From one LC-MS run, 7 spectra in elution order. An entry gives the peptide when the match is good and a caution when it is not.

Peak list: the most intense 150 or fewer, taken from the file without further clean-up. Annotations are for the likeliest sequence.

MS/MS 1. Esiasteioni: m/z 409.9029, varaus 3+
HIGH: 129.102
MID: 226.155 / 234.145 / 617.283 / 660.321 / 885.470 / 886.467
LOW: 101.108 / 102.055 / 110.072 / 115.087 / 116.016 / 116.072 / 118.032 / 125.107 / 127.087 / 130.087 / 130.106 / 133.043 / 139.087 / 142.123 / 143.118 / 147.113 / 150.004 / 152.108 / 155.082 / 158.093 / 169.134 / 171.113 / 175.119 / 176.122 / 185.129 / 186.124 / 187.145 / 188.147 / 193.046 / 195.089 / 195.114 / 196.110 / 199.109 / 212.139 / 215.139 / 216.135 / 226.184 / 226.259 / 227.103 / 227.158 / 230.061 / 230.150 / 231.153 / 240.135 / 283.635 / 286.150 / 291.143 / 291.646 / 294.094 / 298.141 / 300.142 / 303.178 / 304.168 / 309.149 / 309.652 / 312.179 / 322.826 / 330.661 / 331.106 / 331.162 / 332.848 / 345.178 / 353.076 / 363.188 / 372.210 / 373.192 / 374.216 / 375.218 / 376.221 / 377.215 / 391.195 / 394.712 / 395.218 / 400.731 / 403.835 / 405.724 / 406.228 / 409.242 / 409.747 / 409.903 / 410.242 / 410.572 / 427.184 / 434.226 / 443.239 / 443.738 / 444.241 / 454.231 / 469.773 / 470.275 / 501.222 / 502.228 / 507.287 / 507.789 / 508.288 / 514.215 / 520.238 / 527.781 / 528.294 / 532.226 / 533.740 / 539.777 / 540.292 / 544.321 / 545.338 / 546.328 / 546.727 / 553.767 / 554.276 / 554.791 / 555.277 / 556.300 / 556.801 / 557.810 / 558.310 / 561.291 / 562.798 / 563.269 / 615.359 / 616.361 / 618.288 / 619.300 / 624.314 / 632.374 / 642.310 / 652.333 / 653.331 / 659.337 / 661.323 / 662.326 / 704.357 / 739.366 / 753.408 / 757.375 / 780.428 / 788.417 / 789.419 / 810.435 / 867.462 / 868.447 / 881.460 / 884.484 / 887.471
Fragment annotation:
147.113  y1
234.145  y2
363.188  y3
434.226  y4
563.269  y5
660.321  y6
330.661  y6++
788.417  y7
394.712  y7++
885.470  y8
443.239  y8++
507.287  y9++
557.810  y10++
372.210  y10+++
215.139  b2
129.102  y1-H2O
130.087  y1-NH3
216.135  y2-H2O
345.178  y3-H2O
642.310  y6-H2O
867.462  y8-H2O
868.447  y8-NH3
187.145  a2
409.903  precursor+++
298.141  internal PQ[Deamidated]A
427.184  internal PQ[Deamidated]AE
514.215  internal PQ[Deamidated]AES
652.333  internal PKPQ[Deamidated]AE
101.108  immonium K
102.055  immonium E
130.106  y1-H2O M+1
188.147  a2 M+1
331.162  y6++ M+1
443.738  y8++ M+1
444.241  y8++ M+2
507.789  y9++ M+1
508.288  y9++ M+2
558.310  y10++ M+1
653.331  internal PKPQ[Deamidated]AE M+1
661.323  y6 M+1
662.326  y6 M+2
789.419  y7 M+1
886.467  y8 M+1
887.471  y8 M+2
Suggested sequence: LTKPKPQ[Deamidated]AESK
Confidence: 0.99
Other candidates: none in contention
Monoisotopic mass: 1226.6871 Da; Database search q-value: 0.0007; Measured neutral mass: 1226.687 Da

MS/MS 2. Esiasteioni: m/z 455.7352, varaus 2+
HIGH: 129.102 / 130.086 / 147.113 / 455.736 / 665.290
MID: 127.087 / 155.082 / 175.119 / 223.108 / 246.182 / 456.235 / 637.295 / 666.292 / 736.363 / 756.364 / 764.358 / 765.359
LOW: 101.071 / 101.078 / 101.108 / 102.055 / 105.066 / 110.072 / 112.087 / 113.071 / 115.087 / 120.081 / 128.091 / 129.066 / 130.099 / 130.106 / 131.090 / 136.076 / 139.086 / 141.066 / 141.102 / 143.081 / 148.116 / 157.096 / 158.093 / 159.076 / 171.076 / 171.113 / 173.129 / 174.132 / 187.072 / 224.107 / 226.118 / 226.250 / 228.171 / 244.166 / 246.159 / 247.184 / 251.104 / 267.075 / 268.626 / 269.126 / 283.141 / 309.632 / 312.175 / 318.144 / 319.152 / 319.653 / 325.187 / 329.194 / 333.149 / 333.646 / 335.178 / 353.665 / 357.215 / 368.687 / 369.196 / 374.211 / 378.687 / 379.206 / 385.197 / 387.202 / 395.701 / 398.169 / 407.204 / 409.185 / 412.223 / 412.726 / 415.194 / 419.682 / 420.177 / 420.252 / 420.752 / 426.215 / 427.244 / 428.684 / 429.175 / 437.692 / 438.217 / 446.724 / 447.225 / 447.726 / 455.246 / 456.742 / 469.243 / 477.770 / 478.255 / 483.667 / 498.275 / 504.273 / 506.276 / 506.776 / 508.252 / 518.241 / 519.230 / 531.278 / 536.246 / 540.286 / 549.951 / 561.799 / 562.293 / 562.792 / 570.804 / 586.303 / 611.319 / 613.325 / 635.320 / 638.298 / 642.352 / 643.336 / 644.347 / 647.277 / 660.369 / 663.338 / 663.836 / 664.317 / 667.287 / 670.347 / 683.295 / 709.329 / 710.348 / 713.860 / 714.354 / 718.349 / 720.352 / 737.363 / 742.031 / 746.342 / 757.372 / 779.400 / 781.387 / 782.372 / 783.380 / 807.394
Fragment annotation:
147.113  y1
246.182  y2
504.273  y4
660.369  y5
412.223  y6++
251.104  b2
407.204  b3
536.246  b4
268.626  b4++
665.290  b5
333.149  b5++
764.358  b6
129.102  y1-H2O
130.086  y1-NH3
228.171  y2-H2O
357.215  y3-H2O
642.352  y5-H2O
643.336  y5-NH3
518.241  b4-H2O
647.277  b5-H2O
746.342  b6-H2O
223.108  a2
379.206  a3
508.252  a4
637.295  a5
736.363  a6
455.736  precursor++
415.194  internal REQ[Deamidated]
101.108  immonium K
102.055  immonium E
112.087  immonium R-NH3
136.076  immonium Y
130.106  y1-H2O M+1
131.090  y1-NH3 M+1
148.116  y1 M+1
247.184  y2 M+1
412.726  y6++ M+1
456.235  precursor++ M+1
638.298  a5 M+1
666.292  b5 M+1
737.363  a6 M+1
765.359  b6 M+1
Suggested sequence: SYREQ[Deamidated]VK
Confidence: 0.99
Other candidates: none in contention
Monoisotopic mass: 909.4556 Da; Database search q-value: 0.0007; Measured neutral mass: 909.456 Da

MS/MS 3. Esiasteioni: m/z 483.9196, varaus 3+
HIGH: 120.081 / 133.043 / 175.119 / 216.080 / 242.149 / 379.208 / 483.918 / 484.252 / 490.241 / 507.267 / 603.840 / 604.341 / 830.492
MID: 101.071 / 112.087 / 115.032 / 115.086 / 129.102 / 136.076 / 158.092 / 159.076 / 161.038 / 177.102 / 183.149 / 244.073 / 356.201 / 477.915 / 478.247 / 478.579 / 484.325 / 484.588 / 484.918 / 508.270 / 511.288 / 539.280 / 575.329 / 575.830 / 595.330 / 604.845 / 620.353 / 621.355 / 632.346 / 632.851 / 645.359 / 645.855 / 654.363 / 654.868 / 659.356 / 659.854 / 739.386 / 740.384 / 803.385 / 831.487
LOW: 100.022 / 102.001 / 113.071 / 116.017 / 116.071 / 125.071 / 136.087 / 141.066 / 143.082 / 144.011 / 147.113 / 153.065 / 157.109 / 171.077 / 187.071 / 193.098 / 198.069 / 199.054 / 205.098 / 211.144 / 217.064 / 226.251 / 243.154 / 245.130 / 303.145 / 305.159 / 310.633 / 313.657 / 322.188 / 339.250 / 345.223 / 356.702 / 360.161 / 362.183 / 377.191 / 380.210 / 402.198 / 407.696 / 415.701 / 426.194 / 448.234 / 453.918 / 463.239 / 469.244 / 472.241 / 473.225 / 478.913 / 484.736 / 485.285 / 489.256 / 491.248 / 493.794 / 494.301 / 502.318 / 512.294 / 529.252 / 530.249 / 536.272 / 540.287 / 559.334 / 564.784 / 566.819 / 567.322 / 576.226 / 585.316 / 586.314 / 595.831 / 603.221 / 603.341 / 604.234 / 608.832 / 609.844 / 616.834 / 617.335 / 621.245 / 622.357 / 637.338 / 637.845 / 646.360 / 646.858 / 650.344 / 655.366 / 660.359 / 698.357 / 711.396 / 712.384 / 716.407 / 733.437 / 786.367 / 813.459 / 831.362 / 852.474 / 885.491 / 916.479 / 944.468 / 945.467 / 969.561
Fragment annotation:
175.119  y1
322.188  y2
379.208  y3
507.267  y4
620.353  y5
733.437  y6
830.492  y7
493.794  y8++
575.329  y9++
603.840  y10++
645.359  y11++
244.073  b2
310.633  b5++
415.701  b7++
472.241  b8++
536.272  b9++
564.784  b10++
157.109  y1-H2O
158.092  y1-NH3
305.159  y2-NH3
362.183  y3-NH3
489.256  y4-H2O
490.241  y4-NH3
716.407  y6-NH3
813.459  y7-NH3
969.561  y8-NH3
566.819  y9-NH3++
595.330  y10-NH3++
463.239  b8-H2O++
133.043  a1
216.080  a2
477.915  precursor-H2O+++
483.918  precursor+++
113.071  internal T[Dehydrated]G-CO
141.066  internal T[Dehydrated]G
177.102  internal GF-CO
183.149  internal PI-CO
205.098  internal GF
211.144  internal PI
242.149  internal LQ
377.191  internal GYR
101.071  immonium Q
112.087  immonium R-NH3
120.081  immonium F
136.076  immonium Y
243.154  internal LQ M+1
380.210  y3 M+1
478.247  precursor-H2O+++ M+1
478.579  precursor-H2O+++ M+2
478.913  precursor-H2O+++ M+3
484.252  precursor+++ M+1
484.588  precursor+++ M+2
484.918  precursor+++ M+3
491.248  y4-NH3 M+1
508.270  y4 M+1
567.322  y9-NH3++ M+1
575.830  y9++ M+1
595.831  y10-NH3++ M+1
604.341  y10++ M+1
604.845  y10++ M+2
621.355  y5 M+1
622.357  y5 M+2
645.855  y11++ M+1
646.360  y11++ M+2
646.858  y11++ M+3
Suggested sequence: C[Carbamidomethyl]T[Dehydrated]GYRPILQGFR
Confidence: 0.90
Other candidates: none in contention
Monoisotopic mass: 1448.7347 Da; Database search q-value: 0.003; Measured neutral mass: 1448.737 Da

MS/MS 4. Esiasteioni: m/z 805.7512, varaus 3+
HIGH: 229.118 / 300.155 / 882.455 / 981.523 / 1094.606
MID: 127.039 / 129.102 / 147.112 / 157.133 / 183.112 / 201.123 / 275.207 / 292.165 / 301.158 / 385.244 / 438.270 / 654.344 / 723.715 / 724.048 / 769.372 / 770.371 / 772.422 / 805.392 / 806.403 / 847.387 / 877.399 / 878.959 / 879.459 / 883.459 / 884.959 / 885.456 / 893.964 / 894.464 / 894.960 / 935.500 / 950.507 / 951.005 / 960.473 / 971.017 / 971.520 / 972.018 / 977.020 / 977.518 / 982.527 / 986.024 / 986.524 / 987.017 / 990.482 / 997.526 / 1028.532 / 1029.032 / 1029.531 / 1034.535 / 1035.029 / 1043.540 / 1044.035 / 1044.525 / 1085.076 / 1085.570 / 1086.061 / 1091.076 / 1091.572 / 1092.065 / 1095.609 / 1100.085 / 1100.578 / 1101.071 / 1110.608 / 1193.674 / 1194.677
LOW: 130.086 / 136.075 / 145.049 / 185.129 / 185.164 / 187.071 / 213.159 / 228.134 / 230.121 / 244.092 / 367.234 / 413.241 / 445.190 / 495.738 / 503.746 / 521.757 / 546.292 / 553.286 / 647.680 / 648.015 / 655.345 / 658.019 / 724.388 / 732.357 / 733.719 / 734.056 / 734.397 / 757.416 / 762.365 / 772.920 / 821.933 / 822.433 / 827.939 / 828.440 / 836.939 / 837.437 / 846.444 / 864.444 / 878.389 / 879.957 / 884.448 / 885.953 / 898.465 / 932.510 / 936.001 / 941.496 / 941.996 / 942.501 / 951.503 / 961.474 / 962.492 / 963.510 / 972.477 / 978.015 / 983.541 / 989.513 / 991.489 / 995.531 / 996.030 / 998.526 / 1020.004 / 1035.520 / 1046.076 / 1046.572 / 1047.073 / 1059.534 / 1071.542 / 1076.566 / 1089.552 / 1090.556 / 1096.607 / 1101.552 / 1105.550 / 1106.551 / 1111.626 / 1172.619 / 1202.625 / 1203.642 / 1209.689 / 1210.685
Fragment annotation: none
Suggested sequence: no reliable match
Measured neutral mass: 2414.232 Da

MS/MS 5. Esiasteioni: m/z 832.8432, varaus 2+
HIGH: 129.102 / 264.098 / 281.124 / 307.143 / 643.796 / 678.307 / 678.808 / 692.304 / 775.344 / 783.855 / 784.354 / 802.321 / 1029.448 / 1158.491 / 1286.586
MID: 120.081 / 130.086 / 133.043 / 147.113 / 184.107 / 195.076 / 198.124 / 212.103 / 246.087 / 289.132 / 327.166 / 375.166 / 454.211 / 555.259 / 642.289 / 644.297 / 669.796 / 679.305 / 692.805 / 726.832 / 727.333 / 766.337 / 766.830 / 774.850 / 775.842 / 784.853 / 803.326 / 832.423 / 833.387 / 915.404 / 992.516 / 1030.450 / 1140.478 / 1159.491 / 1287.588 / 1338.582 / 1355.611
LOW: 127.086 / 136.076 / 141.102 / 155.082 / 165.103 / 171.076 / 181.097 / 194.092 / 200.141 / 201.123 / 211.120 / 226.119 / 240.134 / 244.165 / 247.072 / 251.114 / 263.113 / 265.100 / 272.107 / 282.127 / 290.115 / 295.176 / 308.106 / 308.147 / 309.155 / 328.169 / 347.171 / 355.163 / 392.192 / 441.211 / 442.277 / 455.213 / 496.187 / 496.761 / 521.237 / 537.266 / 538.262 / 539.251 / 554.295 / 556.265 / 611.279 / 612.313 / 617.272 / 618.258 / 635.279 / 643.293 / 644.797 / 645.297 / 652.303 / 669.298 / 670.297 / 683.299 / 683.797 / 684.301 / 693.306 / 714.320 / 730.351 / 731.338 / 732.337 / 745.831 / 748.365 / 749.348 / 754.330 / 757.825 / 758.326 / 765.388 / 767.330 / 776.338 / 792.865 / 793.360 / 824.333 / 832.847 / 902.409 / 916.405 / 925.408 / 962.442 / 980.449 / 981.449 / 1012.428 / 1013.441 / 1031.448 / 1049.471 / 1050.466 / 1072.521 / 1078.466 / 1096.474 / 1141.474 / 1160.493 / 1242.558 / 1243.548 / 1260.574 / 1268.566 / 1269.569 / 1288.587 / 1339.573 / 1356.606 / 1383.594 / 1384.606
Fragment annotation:
147.113  y1
307.143  y2
454.211  y3
555.259  y4
642.289  y5
802.321  y6
915.404  y7
1029.448  y8
1158.491  y9
1286.586  y10
643.796  y10++
212.103  b2
129.102  y1-H2O
130.086  y1-NH3
289.132  y2-H2O
290.115  y2-NH3
1012.428  y8-NH3
1140.478  y9-H2O
1268.566  y10-H2O
1269.569  y10-NH3
635.279  y10-NH3++
1355.611  y11-H3PO4
678.307  y11-H3PO4++
726.832  y12-H3PO4++
194.092  b2-H2O
195.076  b2-NH3
281.124  b3-H3PO4
538.262  b5-H3PO4
652.303  b6-H3PO4
765.388  b7-H3PO4
1260.574  b11-H3PO4
184.107  a2
783.855  precursor-H3PO4++
824.333  precursor-NH3++
832.847  precursor++
308.106  internal FC[Carbamidomethyl]
496.187  internal C[Carbamidomethyl]STF
120.081  immonium F
133.043  immonium C(cam)
282.127  b3-H3PO4 M+1
308.147  y2 M+1
455.213  y3 M+1
556.265  y4 M+1
643.293  y5 M+1
644.297  y10++ M+1
644.797  y10++ M+2
645.297  y10++ M+3
678.808  y11-H3PO4++ M+1
679.305  y11-H3PO4++ M+2
727.333  y12-H3PO4++ M+1
784.354  precursor-H3PO4++ M+1
784.853  precursor-H3PO4++ M+2
803.326  y6 M+1
916.405  y7 M+1
1030.450  y8 M+1
1031.448  y8 M+2
1141.474  y9-H2O M+1
1159.491  y9 M+1
1160.493  y9 M+2
1287.588  y10 M+1
1288.587  y10 M+2
1356.606  y11-H3PO4 M+1
Suggested sequence: NPS[Phospho]KENLC[Carbamidomethyl]STFC[Carbamidomethyl]K
Confidence: 0.99
Other candidates: none in contention
Monoisotopic mass: 1663.6735 Da; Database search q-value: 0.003; Measured neutral mass: 1663.672 Da

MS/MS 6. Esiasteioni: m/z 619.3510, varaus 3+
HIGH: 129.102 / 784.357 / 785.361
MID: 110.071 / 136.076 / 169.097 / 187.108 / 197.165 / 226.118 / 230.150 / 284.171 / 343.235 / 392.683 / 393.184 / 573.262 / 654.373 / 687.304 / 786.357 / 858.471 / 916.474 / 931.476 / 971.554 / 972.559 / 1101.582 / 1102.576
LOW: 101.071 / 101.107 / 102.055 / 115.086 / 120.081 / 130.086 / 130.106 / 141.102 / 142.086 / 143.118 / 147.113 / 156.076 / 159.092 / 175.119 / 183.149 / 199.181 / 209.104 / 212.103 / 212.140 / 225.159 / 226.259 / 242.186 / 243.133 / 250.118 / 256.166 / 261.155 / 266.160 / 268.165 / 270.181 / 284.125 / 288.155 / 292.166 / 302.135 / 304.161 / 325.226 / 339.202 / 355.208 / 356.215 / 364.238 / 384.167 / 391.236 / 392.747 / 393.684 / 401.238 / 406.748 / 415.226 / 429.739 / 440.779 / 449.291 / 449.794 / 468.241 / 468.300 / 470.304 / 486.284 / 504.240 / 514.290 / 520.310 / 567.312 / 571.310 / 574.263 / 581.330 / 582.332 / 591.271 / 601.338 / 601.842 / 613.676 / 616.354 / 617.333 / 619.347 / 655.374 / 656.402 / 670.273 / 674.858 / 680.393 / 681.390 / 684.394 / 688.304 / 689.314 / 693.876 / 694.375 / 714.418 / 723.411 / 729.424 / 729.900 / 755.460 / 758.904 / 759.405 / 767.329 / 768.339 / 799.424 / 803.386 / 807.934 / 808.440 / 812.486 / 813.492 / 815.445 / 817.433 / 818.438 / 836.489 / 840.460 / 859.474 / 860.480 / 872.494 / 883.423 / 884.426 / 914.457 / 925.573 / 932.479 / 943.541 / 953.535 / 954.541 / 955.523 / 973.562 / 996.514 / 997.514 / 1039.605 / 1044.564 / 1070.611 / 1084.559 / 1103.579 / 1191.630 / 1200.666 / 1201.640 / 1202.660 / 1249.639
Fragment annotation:
147.113  y1
284.171  y2
355.208  y3
468.300  y4
654.373  y5
817.433  y6
931.476  y7
1044.564  y8
1101.582  y9
1200.666  y10
693.876  y11++
807.934  y13++
242.186  b2
470.304  b4
656.402  b5
755.460  b6
812.486  b7
406.748  b7++
925.573  b8
1039.605  b9
520.310  b9++
1202.660  b10
129.102  y1-H2O
130.086  y1-NH3
266.160  y2-H2O
914.457  y7-NH3
1084.559  y9-NH3
799.424  y13-NH3++
225.159  b2-NH3
101.107  a1
613.676  precursor-NH3+++
619.347  precursor+++
270.181  internal VGI
514.290  internal LDK[Carboxymethyl]V
110.071  immonium H
136.076  immonium Y
159.092  immonium W
130.106  y1-H2O M+1
356.215  y3 M+1
655.374  y5 M+1
694.375  y11++ M+1
808.440  y13++ M+1
813.492  b7 M+1
818.438  y6 M+1
932.479  y7 M+1
Suggested sequence: KILDK[Carboxymethyl]VGINYWLAHK
Confidence: 0.75
Other candidates: anything else 0.25
Measured neutral mass: 1855.031 Da

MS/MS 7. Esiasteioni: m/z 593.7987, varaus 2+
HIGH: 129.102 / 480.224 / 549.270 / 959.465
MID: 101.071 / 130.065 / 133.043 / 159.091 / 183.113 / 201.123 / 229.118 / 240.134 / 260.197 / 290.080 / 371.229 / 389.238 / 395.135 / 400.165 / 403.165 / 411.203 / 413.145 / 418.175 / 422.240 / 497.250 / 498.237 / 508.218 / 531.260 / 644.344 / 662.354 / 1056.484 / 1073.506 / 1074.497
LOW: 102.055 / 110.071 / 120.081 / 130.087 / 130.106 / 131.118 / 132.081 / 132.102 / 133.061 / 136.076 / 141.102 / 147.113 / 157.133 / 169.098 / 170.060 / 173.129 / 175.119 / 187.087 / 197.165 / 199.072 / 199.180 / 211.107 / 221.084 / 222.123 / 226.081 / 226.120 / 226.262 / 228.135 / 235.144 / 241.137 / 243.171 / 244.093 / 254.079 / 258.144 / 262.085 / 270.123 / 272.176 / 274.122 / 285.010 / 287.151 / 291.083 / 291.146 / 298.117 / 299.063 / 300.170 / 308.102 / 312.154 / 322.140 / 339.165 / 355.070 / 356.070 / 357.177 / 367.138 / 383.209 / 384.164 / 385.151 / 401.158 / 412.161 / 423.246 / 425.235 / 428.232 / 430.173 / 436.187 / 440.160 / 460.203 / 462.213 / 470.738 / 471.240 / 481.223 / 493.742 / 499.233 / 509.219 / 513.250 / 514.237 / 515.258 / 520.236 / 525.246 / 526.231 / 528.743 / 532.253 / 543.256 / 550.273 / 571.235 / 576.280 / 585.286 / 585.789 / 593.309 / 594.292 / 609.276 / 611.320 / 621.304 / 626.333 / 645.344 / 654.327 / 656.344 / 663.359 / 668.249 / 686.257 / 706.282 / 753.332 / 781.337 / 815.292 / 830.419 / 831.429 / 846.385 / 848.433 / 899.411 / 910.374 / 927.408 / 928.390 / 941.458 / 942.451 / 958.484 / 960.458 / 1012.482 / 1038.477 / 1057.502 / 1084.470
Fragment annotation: none
Suggested sequence: no peptide assigned
Measured neutral mass: 1185.583 Da

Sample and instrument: Sample organism: Homo sapiens. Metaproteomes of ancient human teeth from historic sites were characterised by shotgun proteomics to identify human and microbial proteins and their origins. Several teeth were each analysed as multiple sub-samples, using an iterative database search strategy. Sample details: material: ancient tooth. The proteins underwent trypsin digestion. The peptides were measured on Orbitrap Exploris 480.